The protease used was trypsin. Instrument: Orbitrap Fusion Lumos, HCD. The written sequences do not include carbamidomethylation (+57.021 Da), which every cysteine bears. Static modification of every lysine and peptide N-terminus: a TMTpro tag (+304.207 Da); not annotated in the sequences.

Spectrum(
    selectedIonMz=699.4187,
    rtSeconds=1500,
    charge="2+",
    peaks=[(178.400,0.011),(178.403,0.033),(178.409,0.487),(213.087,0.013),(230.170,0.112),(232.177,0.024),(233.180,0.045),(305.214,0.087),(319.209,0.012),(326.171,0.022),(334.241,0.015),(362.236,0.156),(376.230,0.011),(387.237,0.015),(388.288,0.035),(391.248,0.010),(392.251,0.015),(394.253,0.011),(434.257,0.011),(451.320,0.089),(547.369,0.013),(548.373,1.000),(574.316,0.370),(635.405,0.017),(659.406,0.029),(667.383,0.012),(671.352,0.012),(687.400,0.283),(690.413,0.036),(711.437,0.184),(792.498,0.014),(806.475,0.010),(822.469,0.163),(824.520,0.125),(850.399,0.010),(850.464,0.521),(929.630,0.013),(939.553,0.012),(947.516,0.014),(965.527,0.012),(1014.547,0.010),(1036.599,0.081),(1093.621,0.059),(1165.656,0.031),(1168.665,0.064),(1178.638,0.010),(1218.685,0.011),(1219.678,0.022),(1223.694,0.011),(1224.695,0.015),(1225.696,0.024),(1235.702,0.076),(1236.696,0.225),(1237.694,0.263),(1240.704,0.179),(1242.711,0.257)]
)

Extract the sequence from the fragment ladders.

Taking the precursor at m/z 699.4187 with its charge of 2+, we get a neutral mass of 1396.823 Da.

Stepping through the y ions from the C-terminus, beginning from water plus a proton (19.018):
y1 451.320: +432.302 = K(+304.21)
y2 548.373: +97.053 = P
y3 711.437: +163.064 = Y
y4 824.520: +113.083 = L/I
y5 939.553: +115.033 = D
y6 1036.599: +97.046 = P
Gap from the last y ion to MH+: 361.23 = G with the terminal +304.21

b series from the N-terminal end, starting value H+ (1.007):
b1 362.236: +361.229 = G with the terminal +304.21
b3 574.316: +212.080 = tentatively D + P, order unknown
b4 687.400: +113.084 = L/I
b5 850.464: +163.064 = Y
b6 947.516: +97.052 = P
MH+ less water exceeds the last b ion by 432.30, corresponding to K(+304.21)

Match = GPDLYPK, mass (calc.) = 1396.821 Da. The steps do not tell L from I, so the letters chosen there are not shown by the ladders.

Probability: 99%
What each peak is:
ion	m/z
y2	548.373
b5	850.464
b3	574.316
b4	687.400
y3	711.437
a5	822.469
b1	362.236
y4	824.520
y1	451.320
tag ion	305.214
y6	1036.599
precursor-H2O++	690.413
a4	659.406
PDL internal	326.171
a1	334.241
b6	947.516
PD internal	213.087
y5	939.553